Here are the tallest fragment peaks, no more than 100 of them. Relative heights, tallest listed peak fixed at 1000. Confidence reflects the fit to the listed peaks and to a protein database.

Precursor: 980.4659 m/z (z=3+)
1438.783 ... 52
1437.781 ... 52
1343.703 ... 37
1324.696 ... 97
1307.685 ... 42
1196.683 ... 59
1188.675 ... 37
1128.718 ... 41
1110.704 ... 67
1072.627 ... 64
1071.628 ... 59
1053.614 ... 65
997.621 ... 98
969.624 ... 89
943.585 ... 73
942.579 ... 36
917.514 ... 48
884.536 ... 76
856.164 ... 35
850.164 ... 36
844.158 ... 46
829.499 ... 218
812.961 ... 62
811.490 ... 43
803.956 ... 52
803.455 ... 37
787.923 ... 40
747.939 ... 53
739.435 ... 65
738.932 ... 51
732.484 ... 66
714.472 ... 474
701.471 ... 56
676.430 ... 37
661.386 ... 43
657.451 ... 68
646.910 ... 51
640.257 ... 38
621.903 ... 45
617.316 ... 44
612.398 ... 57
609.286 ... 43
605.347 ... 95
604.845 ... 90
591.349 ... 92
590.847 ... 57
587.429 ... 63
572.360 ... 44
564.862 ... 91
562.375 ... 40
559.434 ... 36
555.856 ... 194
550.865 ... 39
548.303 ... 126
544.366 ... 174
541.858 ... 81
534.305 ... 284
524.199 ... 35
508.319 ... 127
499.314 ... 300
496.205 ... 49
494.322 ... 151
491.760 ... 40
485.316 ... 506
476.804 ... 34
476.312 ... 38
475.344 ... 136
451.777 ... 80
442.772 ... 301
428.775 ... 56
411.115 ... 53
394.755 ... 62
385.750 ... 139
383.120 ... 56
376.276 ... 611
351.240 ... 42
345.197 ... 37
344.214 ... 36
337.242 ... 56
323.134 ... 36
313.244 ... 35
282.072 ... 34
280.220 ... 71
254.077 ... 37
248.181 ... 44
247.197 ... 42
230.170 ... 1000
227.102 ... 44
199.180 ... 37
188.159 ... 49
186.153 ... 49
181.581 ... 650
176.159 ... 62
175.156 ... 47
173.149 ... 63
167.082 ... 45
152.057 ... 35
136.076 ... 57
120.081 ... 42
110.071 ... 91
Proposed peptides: unidentified

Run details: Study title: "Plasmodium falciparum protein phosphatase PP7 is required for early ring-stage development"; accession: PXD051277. Species: Plasmodium falciparum 3D7. Recorded for this sample: strain: 3D7 DiCre PP7-HA:loxP; material: schizonts (saponin-lysed parasite pellet); medium: RPMI 1640 with Albumax II in human erythrocytes; extract: SMOAC phosphopeptide enrichment, basic reversed-phase fractionation; tmt channels: vehicle (DMSO) vs rapamycin-induced PP7 disruption, 5 each; fraction: fraction 4. The proteins underwent trypsin digestion. The mass spectrometer used was Orbitrap Eclipse, with HCD as the fragmentation method.